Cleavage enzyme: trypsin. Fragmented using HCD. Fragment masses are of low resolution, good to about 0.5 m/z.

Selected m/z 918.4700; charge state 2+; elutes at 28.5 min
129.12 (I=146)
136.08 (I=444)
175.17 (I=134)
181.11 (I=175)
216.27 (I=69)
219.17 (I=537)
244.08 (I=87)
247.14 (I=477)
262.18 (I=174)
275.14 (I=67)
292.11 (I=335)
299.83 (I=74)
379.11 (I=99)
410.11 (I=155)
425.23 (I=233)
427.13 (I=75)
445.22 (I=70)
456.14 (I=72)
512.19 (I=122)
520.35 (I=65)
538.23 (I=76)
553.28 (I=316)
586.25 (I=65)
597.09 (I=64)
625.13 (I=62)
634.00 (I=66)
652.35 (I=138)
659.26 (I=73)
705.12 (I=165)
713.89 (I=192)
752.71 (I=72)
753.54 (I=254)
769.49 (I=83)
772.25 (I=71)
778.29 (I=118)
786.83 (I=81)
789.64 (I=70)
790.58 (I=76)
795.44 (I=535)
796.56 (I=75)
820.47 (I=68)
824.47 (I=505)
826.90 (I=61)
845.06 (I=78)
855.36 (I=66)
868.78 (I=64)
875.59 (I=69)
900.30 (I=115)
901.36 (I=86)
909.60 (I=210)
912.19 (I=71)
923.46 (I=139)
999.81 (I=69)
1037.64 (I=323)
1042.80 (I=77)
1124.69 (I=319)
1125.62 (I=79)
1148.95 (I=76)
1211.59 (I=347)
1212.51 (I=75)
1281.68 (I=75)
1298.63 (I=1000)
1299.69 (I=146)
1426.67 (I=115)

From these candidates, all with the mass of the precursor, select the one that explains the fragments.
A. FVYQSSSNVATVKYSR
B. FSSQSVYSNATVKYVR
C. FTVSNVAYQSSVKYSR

Option A.

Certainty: 99%
Fragment ions:
136.08  imm Y
175.17  y1
219.17  a2
244.08  y2-H2O
247.14  b2
262.18  y2
410.11  b3
425.23  y3
520.35  b4-H2O
538.23  b4
553.28  y4
652.35  y5
713.89  y13++
753.54  y6
795.44  y14++
824.47  y7
845.06  y15++
909.60  precursor-H2O++
923.46  y8
1037.64  y9
1124.69  y10
1125.62  y10 iso1
1211.59  y11
1212.51  y11 iso1
1281.68  y12-NH3
1298.63  y12
1299.69  y12 iso1
1426.67  y13